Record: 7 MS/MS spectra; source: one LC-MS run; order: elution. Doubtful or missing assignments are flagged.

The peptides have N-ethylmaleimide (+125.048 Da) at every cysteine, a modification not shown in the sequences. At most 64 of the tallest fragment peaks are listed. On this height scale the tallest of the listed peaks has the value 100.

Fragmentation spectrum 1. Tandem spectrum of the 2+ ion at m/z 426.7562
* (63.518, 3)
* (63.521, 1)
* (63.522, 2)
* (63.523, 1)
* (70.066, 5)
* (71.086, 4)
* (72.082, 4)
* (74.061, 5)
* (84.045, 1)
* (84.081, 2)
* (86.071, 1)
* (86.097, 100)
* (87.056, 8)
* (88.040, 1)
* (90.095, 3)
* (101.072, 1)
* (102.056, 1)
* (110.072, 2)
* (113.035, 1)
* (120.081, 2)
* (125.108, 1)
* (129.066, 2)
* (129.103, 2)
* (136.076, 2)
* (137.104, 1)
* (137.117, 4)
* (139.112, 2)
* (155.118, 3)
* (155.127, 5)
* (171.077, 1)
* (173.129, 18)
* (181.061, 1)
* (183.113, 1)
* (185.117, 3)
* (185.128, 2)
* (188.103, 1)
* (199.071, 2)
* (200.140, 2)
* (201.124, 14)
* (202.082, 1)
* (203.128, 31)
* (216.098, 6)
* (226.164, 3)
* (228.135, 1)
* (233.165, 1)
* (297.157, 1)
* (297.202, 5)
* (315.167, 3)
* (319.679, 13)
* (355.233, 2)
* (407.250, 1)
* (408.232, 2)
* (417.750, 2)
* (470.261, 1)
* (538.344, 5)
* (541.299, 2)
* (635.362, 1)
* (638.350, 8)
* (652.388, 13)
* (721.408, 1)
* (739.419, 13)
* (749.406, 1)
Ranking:
1) LSNIQAAK(+8.01) (confidence 99%)
Elemental formula: C30[13C]6H65N9[15N]2O12
Monoisotopic mass: 851.4956 Da
Explained intensity: 62%
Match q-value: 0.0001
Peak identities: [(84.045, "immonium Q-NH3"), (86.097, "immonium L/I"), (87.056, "immonium N"), (101.072, "immonium Q"), (137.117, "y1-H2O"), (155.127, "y1"), (173.129, "a2"), (183.113, "b2-H2O"), (200.140, "internal-NI-CO"), (201.124, "b2"), (202.082, "internal-SN"), (226.164, "y2"), (228.135, "internal-NI"), (297.157, "b3-H2O"), (297.202, "y3"), (315.167, "b3"), (407.250, "y4-H2O"), (408.232, "y4-NH3"), (417.750, "precursor-H2O 2+"), (538.344, "y5"), (635.362, "y6-NH3"), (652.388, "y6"), (721.408, "y7-H2O"), (739.419, "y7")]

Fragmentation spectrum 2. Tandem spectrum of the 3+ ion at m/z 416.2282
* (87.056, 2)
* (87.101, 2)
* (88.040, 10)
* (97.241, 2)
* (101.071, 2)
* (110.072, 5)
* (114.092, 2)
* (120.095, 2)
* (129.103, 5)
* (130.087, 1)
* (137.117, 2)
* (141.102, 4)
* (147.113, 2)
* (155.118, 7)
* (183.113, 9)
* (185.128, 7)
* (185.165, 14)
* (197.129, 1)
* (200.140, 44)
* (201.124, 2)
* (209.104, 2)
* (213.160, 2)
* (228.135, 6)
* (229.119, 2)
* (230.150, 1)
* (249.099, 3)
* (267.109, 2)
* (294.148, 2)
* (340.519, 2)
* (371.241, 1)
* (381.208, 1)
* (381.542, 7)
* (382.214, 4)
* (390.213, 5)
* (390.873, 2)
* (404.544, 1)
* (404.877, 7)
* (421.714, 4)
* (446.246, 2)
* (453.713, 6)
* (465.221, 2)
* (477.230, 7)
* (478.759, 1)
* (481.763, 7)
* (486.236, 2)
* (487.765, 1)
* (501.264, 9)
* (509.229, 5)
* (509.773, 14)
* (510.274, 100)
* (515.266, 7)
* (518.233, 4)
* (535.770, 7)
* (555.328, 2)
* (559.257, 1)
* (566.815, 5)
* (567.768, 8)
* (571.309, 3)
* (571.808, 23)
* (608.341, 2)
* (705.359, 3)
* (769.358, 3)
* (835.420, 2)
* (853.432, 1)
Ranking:
1) NIGAQHAFGR(+10.01)R(+10.01) (confidence 99%)
Elemental formula: C40[13C]12H83N13[15N]8O14
Monoisotopic mass: 1245.6594 Da
Explained intensity: 47%
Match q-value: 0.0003
Peak identities: [(87.056, "a1"), (101.071, "immonium Q"), (110.072, "immonium H"), (185.128, "y1"), (200.140, "a2"), (209.104, "internal-HA"), (228.135, "b2"), (340.519, "y9 3+"), (382.214, "y6 2+"), (446.246, "y7 2+"), (481.763, "y8 2+"), (510.274, "y9 2+"), (555.328, "y4"), (566.815, "y10 2+")]

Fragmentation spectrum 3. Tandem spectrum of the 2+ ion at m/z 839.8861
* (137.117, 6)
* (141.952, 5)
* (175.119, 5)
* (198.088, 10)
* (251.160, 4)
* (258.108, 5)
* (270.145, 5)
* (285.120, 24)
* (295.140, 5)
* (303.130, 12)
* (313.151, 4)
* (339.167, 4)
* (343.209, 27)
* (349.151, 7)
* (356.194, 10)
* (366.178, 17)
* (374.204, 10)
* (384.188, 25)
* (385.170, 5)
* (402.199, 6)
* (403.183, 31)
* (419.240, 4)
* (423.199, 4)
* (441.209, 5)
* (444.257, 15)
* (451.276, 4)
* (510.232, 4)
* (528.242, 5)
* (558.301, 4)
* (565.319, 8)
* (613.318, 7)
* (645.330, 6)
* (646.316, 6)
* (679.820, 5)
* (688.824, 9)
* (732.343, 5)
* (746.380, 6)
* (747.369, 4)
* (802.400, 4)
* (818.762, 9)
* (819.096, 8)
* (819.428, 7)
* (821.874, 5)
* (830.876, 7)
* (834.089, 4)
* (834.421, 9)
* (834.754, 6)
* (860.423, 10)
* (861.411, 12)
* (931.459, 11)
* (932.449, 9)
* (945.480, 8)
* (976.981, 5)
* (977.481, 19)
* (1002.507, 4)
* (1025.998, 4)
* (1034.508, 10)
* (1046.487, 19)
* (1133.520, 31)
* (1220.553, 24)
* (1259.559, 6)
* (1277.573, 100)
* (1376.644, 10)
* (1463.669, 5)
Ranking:
1) GSASVGSSN(+0.98)ANTSNTPAR (confidence 70%)
2) GSASVGSSNAN(+0.98)TSNTPAR (confidence 25%)
Peak identities under the best match: [(175.119, "y1"), (198.088, "b3-H2O"), (270.145, "internal-TPA"), (285.120, "b4-H2O"), (295.140, "internal-NTP-H2O"), (303.130, "b4"), (313.151, "internal-NTP"), (343.209, "y3"), (374.204, "a5"), (384.188, "b5-H2O"), (402.199, "b5"), (441.209, "b6-H2O"), (444.257, "y4"), (528.242, "b7-H2O"), (558.301, "y5"), (645.330, "y6"), (679.820, "y14-H2O 2+"), (688.824, "y14 2+"), (732.343, "y15 2+"), (746.380, "y7"), (830.876, "precursor-H2O 2+"), (860.423, "y8"), (931.459, "y9"), (1046.487, "y10"), (1133.520, "y11"), (1220.553, "y12"), (1259.559, "y13-H2O"), (1277.573, "y13"), (1376.644, "y14"), (1463.669, "y15")]

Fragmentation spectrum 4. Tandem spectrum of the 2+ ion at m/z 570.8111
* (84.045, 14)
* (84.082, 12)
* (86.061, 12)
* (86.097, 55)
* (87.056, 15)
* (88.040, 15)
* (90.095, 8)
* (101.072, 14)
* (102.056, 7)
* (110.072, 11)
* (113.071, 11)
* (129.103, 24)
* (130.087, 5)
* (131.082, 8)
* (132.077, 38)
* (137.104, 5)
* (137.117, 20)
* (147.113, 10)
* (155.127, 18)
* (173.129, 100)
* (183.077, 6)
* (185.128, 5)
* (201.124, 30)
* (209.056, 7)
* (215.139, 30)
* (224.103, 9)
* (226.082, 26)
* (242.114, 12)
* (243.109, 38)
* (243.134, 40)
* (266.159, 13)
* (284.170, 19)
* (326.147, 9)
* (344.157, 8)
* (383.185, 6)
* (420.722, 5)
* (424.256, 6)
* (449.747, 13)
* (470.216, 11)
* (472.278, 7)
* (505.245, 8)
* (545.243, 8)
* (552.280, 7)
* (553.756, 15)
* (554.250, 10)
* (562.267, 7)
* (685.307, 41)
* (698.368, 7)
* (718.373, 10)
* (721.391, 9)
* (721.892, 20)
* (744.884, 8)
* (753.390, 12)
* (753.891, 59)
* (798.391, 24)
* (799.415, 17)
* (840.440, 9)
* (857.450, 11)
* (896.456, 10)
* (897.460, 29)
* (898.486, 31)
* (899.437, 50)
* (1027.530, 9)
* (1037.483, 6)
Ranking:
1) IEVTYK(+8.01)DEK(+8.01) (confidence 99%)
Elemental formula: C38[13C]12H81N7[15N]4O18
Monoisotopic mass: 1139.6045 Da
Explained intensity: 29%
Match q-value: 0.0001
Peak identities: [(84.045, "immonium E-H2O"), (86.097, "immonium L/I"), (88.040, "immonium D"), (102.056, "immonium E"), (137.117, "y1-H2O"), (155.127, "y1"), (215.139, "a2"), (243.134, "b2"), (266.159, "y2-H2O"), (284.170, "y2"), (449.747, "y7 2+"), (698.368, "y5"), (799.415, "y6"), (857.450, "b7"), (898.486, "y7"), (1027.530, "y8")]

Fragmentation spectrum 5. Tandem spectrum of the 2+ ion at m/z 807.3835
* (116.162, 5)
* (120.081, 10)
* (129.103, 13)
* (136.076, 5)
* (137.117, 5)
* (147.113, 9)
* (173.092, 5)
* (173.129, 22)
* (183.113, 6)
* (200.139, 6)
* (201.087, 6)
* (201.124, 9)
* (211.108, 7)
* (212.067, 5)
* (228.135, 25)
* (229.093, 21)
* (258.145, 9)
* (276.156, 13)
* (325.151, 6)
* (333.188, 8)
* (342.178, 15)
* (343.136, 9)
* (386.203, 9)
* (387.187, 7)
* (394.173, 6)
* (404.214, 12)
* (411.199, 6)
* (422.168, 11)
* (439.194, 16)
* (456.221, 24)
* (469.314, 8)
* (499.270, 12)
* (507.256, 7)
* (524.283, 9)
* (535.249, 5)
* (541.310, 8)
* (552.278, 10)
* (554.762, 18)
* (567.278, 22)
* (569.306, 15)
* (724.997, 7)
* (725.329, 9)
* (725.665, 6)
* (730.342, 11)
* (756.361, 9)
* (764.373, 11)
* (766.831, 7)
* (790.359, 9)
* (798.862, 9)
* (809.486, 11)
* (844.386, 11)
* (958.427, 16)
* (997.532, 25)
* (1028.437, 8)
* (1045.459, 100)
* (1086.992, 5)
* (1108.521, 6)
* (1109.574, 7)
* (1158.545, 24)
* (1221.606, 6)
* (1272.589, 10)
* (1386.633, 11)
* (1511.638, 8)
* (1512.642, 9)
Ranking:
1) LNNNISNNYYQQ(+0.98)K (confidence 98%)
Elemental formula: C69H104N20O25
Monoisotopic mass: 1612.7481 Da
Explained intensity: 65%
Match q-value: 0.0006
Peak identities: [(129.103, "y1-H2O"), (136.076, "immonium Y"), (147.113, "y1"), (173.129, "internal-IS-CO"), (183.113, "internal-IS-H2O"), (200.139, "a2"), (201.124, "internal-IS"), (211.108, "b2-NH3"), (228.135, "b2"), (229.093, "internal-NN"), (258.145, "y2-H2O"), (276.156, "y2"), (325.151, "b3-NH3"), (342.178, "b3"), (343.136, "internal-NNN"), (386.203, "y3-H2O"), (387.187, "y3-NH3"), (404.214, "y3"), (439.194, "b4-NH3"), (456.221, "b4"), (541.310, "a5"), (552.278, "b5-NH3"), (567.278, "y4"), (569.306, "b5"), (730.342, "y5"), (844.386, "y6"), (958.427, "y7"), (1028.437, "y8-NH3"), (1045.459, "y8"), (1158.545, "y9"), (1272.589, "y10"), (1386.633, "y11")]

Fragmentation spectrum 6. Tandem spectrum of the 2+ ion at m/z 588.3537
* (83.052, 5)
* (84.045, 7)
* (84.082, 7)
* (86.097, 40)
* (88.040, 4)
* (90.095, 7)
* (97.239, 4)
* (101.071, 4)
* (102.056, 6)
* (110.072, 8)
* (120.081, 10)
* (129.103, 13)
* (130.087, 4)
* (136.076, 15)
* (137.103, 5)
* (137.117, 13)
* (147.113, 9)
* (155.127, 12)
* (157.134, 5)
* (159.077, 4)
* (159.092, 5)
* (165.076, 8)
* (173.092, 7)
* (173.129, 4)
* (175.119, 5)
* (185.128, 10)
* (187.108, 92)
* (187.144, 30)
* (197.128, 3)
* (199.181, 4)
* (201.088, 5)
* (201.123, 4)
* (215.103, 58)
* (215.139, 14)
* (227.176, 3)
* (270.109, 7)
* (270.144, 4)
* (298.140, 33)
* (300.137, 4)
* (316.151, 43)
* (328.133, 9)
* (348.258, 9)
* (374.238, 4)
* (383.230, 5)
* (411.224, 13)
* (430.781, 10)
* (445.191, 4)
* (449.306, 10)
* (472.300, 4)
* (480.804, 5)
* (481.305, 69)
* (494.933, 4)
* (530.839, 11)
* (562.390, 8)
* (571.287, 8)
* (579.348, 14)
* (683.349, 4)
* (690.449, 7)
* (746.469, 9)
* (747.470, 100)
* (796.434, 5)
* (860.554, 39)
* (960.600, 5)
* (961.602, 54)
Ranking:
1) DVTIGQLTGK(+8.01)K(+8.01) (confidence 99%)
Elemental formula: C38[13C]12H90N10[15N]4O17
Monoisotopic mass: 1174.6892 Da
Explained intensity: 77%
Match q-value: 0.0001
Peak identities: [(84.045, "immonium Q-NH3"), (86.097, "immonium L/I"), (88.040, "a1"), (101.071, "immonium Q"), (137.117, "y1-H2O"), (155.127, "y1"), (159.077, "internal-TG"), (173.129, "internal-VT-CO"), (187.108, "a2"), (187.144, "internal-TI-CO"), (197.128, "internal-TI-H2O"), (201.123, "internal-VT"), (215.103, "b2"), (215.139, "internal-TI"), (298.140, "b3-H2O"), (316.151, "b3"), (348.258, "y3"), (374.238, "y7 2+"), (411.224, "b4-H2O"), (430.781, "y8 2+"), (449.306, "y4"), (472.300, "y9-H2O 2+"), (481.305, "y9 2+"), (530.839, "y10 2+"), (562.390, "y5"), (579.348, "precursor-H2O 2+"), (690.449, "y6"), (747.470, "y7"), (860.554, "y8"), (961.602, "y9")]

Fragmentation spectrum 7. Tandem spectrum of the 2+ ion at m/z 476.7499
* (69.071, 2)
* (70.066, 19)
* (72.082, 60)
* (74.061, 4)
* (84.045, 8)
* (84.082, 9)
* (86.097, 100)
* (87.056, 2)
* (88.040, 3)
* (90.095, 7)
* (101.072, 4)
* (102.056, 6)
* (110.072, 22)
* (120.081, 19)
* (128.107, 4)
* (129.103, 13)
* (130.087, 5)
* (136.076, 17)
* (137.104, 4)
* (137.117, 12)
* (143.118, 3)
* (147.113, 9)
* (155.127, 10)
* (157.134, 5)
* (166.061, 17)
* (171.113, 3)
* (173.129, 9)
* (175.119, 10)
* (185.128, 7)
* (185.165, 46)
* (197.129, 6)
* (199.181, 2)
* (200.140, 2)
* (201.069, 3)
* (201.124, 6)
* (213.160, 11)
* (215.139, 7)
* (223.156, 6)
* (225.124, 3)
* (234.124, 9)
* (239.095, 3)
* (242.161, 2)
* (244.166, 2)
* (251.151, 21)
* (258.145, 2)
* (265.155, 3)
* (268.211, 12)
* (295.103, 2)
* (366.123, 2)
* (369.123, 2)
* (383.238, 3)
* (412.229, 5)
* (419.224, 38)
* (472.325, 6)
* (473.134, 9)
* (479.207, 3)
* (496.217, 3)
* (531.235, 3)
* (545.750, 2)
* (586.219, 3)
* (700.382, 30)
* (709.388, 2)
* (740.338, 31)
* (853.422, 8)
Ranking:
1) VICEDLK(+8.01) (confidence 65%)
2) another sequence or form (confidence 35%)
Peak identities: [(72.082, "immonium V"), (84.045, "immonium E-H2O"), (86.097, "immonium L/I"), (88.040, "immonium D"), (102.056, "immonium E"), (137.117, "y1-H2O"), (155.127, "y1"), (185.165, "a2"), (213.160, "b2"), (268.211, "y2"), (383.238, "y3"), (473.134, "internal-CED"), (586.219, "internal-ICED"), (740.338, "y5"), (853.422, "y6")]

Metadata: Origin (species): Drosophila melanogaster. Sample conditions: strain: S2R+; material: cells; silac mix: Hakai knockdown (heavy) vs lacZ control knockdown (light), forward. Proteolysis: trypsin. Precursors were fragmented using HCD; instrument: Q Exactive Plus.